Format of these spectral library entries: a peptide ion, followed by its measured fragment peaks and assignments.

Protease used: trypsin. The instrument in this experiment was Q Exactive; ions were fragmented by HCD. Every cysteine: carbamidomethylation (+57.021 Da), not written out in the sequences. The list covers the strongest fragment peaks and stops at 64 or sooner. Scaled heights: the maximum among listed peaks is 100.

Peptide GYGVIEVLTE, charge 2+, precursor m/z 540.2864
84.045	21	imm(E-H2O)
86.097	62	imm(L/I)
91.927	2	?
102.055	18	imm(E)
129.102	23	internal-GV-CO
130.050	26	y1-H2O
136.076	44	imm(Y)
148.060	100	y1
157.097	3	internal-GV
170.045	5	?
185.165	9	internal-VI-CO
187.144	8	internal-LT-CO
193.097	80	a2
197.129	4	internal-LT-H2O
201.123	7	internal-EV-CO
203.103	3	?
213.087	3	?
213.160	7	internal-VI
215.139	24	internal-LT
221.092	28	b2
225.160	3	?
229.118	14	internal-EV
231.098	20	y2-H2O
243.134	24	internal-IE
249.108	97	y2
259.092	2	?
270.181	7	internal-GVI
275.139	5	?
278.113	38	b3
286.140	3	?
297.181	3	?
314.208	4	internal-VLT
320.160	2	internal-YGV
324.192	3	internal-VIE-H2O
331.176	4	?
332.160	2	?
342.202	20	internal-VIE
344.181	16	y3-H2O
349.187	20	a4
362.192	6	y3
377.182	16	b4
381.214	3	?
388.224	4	?
391.197	3	?
399.224	10	internal-GVIE
425.240	6	?
443.250	8	y4-H2O
445.245	3	?
455.285	3	internal-IEVL
460.218	3	?
462.271	7	a5
478.230	4	?
488.213	3	?
490.266	6	b5
498.292	7	?
506.225	3	?
517.264	3	?
591.312	5	a6
601.296	2	b6-H2O
605.291	3	?
619.309	6	b6
690.379	2	a7
700.365	4	b7-H2O
718.376	4	b7
Est. probability: 99%

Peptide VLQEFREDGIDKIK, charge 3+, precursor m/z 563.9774
120.081	6	imm(F)
129.102	81	y1-H2O
130.086	14	y1-NH3
131.118	5	?
136.076	7	?
145.097	20	?
147.113	27	y1
173.092	15	?
185.165	100	a2
213.159	26	b2
215.139	4	?
216.098	8	?
226.118	22	?
242.149	7	internal-LQ
242.186	7	y2-H2O
244.129	23	internal-DK
258.108	5	internal-QE
260.197	25	y2
283.111	7	?
287.135	5	?
310.212	6	?
319.197	6	?
341.219	4	b3
371.246	6	?
388.291	16	y3
432.281	5	?
469.786	6	?
487.257	5	?
487.589	10	?
503.318	9	y4
600.785	10	?
610.835	17	y10++
648.819	4	?
652.334	6	?
657.325	10	?
666.334	18	?
673.424	8	y6
675.356	28	y11++
721.869	4	?
722.366	4	?
722.872	8	?
730.380	18	y12-H2O++
730.875	32	y12-NH3++
739.385	70	y12++
741.486	30	?
795.927	34	y13++
805.346	12	?
833.376	5	?
842.531	8	?
845.340	5	?
918.426	4	?
938.563	5	?
947.459	5	?
956.576	12	?
958.427	6	?
962.411	8	?
975.452	10	?
1073.453	11	?
1088.537	6	?
1090.480	26	?
1203.559	11	?
1218.574	10	?
1331.659	5	?
1332.663	5	?
Est. probability: 99%

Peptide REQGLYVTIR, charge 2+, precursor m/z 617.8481
86.097	44	imm(L/I)
110.071	8	?
112.087	13	imm(R-NH3)
113.071	4	?
115.087	9	?
116.071	6	?
124.039	24	?
129.102	8	?
136.076	20	imm(Y)
140.082	4	?
143.118	7	internal-GL-CO
156.113	5	?
157.108	14	y1-H2O
158.092	12	y1-NH3
171.113	5	internal-GL
175.119	84	y1
185.165	4	?
187.144	14	internal-TI-CO
188.037	15	?
199.108	4	?
201.123	4	internal-VT
205.064	30	?
213.159	4	?
215.139	10	internal-TI
227.102	4	?
241.129	12	?
246.156	6	?
269.124	9	b2-NH3
270.181	4	?
271.176	13	y2-NH3
286.151	5	b2
288.202	4	y2
318.148	6	?
372.223	9	y3-NH3
474.251	4	b8++
567.289	4	b5-NH3
584.314	13	b5
587.318	4	?
595.834	16	?
600.330	5	?
600.824	4	?
608.844	11	precursor-H2O++
609.335	100	precursor-NH3++
651.383	5	y5
686.382	20	?
730.348	4	b6-NH3
747.377	21	b6
754.383	4	?
757.419	13	?
818.450	9	a7
821.485	8	y7
829.418	4	b7-NH3
846.445	14	b7
903.466	4	?
917.450	17	?
919.502	4	a8
929.481	7	b8-H2O
947.493	15	b8
949.547	11	y8
1030.533	9	?
1032.584	14	a9
1060.578	10	b9
1078.588	13	y9
1175.643	6	?
Est. probability: 99%

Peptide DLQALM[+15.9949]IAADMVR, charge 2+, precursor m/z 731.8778
101.071	40	imm(Q)
102.055	14	?
104.053	11	imm(M)
110.071	28	?
120.081	100	?
129.066	7	?
129.102	46	?
130.086	22	?
136.076	57	?
141.102	10	?
143.118	12	?
147.113	33	?
157.133	25	?
159.091	10	?
169.097	12	?
169.133	9	?
171.113	11	?
173.128	10	?
175.119	43	y1
183.113	10	?
183.149	13	?
185.128	14	?
185.165	10	?
187.071	8	?
197.128	9	?
199.144	10	?
199.180	13	?
200.103	12	?
200.139	12	?
201.123	66	a2
211.144	7	?
213.087	9	?
215.139	13	?
228.134	15	?
229.118	38	b2
235.144	8	?
240.134	9	?
242.149	9	?
243.134	9	?
272.172	10	?
274.187	8	y2
300.155	10	?
304.165	9	?
318.111	8	internal-ADM
325.150	13	?
357.176	31	b3
367.197	12	?
405.228	13	y3
424.218	7	?
428.213	22	b4
466.265	11	?
591.292	9	y5
662.328	24	y6
775.412	21	y7
798.397	12	?
804.471	10	?
858.449	22	y8-CH4SO
875.516	7	?
922.445	11	y8
971.531	14	y9-CH4SO
1000.478	12	?
1036.534	8	?
1042.570	15	y10-CH4SO
1107.572	8	?
Est. probability: 90%